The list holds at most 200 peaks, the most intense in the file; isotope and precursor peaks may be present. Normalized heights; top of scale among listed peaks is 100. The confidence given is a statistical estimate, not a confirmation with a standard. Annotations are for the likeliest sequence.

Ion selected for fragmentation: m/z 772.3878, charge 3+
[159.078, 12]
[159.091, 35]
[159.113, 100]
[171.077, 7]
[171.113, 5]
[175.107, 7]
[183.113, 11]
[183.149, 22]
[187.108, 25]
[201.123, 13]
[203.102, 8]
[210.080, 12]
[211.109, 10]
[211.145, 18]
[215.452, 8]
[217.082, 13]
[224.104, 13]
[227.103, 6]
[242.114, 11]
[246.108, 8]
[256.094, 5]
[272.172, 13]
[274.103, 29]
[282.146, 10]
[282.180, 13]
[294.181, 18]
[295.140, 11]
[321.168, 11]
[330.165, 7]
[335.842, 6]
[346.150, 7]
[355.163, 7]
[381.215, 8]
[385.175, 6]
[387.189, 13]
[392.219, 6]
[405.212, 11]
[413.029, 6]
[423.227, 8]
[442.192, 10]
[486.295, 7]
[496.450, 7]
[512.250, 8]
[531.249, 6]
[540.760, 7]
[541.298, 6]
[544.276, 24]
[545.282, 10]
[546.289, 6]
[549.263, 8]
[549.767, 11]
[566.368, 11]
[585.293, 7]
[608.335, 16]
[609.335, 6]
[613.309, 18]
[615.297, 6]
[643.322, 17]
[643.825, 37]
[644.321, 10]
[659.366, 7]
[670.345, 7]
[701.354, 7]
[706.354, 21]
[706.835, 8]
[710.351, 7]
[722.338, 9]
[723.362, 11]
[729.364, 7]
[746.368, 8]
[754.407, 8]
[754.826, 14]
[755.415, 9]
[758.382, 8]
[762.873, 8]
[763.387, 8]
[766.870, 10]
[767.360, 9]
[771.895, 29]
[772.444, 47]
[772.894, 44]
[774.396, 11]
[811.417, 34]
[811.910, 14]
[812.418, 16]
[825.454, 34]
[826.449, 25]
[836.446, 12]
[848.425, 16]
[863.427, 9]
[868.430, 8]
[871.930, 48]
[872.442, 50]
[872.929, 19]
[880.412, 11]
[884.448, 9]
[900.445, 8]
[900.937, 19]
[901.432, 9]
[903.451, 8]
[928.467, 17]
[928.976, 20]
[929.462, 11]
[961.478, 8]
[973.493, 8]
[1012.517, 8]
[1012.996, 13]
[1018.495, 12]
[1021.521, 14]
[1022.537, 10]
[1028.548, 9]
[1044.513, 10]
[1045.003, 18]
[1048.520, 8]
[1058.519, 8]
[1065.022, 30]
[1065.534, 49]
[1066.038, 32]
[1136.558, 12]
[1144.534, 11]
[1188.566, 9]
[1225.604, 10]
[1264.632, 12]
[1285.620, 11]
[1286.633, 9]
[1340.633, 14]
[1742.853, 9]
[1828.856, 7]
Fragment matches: Imm-W (159.091); a2 (159.113); b2 (187.108); y2 (294.181); int SE[Carbamidomethyl]L (387.189); y3-H2O (405.212); y3 (423.227); b4-H2O (442.192); y5 (608.335); y5 M+1 (609.335); b6 (670.345); y11++ (701.354); y17+++ (710.351); y12++ (766.870); y14-NH3++ (863.427); y14++ (871.930); y15++ (928.467); y15++ M+1 (928.976); y16-H2O++ (1012.517); y16-NH3++ (1012.996); y16++ (1021.521); y17++ (1065.022); y9 (1136.558); y10 (1264.632); y14 (1742.853)
Best hit: SVSE[Carbamidomethyl]LPIMHQDWLNGKEFK (90%)
Modifications: carbamidomethylation on E4
Molecular formula: C104H159N27O31S
Precursor error: -0.0 ppm
Intensity explained: 26%
Backbone bonds with an ion: 12 of 18
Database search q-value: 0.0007
Precursor neutral mass: 2314.142 Da
Residues whose order the peaks leave open: S1-V2, D11-N14, G15-K16, F18-K19

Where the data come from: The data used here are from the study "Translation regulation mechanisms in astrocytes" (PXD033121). Sample: Mus musculus. Peptides were generated by digestion with trypsin. Acquired on Q Exactive HF with HCD.